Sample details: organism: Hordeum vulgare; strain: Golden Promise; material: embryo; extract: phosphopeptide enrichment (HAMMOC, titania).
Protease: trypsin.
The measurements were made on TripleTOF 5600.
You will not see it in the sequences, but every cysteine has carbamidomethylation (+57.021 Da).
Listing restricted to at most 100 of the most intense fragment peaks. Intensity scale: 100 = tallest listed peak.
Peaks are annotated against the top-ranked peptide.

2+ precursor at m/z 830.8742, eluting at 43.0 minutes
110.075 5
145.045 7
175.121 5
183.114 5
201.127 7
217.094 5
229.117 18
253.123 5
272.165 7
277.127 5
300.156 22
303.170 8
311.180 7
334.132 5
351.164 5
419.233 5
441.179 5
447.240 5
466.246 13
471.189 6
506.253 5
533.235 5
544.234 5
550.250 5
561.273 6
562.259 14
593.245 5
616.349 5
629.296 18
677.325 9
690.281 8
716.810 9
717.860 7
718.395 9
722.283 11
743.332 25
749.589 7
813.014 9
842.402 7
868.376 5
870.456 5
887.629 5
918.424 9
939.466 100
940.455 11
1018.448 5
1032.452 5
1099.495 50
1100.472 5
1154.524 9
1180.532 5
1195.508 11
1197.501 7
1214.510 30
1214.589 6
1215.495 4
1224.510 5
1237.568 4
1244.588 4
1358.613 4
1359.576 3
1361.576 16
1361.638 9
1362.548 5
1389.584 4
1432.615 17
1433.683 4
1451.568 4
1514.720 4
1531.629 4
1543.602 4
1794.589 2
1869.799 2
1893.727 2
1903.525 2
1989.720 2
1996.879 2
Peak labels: y1 +R = 175.12, y3 +YQ = 466.25, y4 +Y = 629.30, y5 +N = 743.33, y6 +V = 842.40, y7 +P = 939.47, y8 +C = 1099.50, y8^2 = 550.25, y9 +D = 1214.51, y10 +F = 1361.58, y11 +A = 1432.62, y11^2 = 716.81, b2 +VE = 229.12, b3 +A = 300.16, b5 +FD = 562.26, b6 +C = 722.28, b9 +PVN = 1032.45, b10 +Y = 1195.51, y9-17 = 1197.50, b5-18 = 544.23, a2 = 201.13, a3 = 272.17, int(NYY) = 441.18
Likeliest peptide: VEAFDCPVNYYQR
Probability correct: 0.99
Elemental formula: C74H105N19O23S
Explained intensity: 59%
Bond coverage: 10 of 12
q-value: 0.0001
Measured neutral mass: 1659.734 Da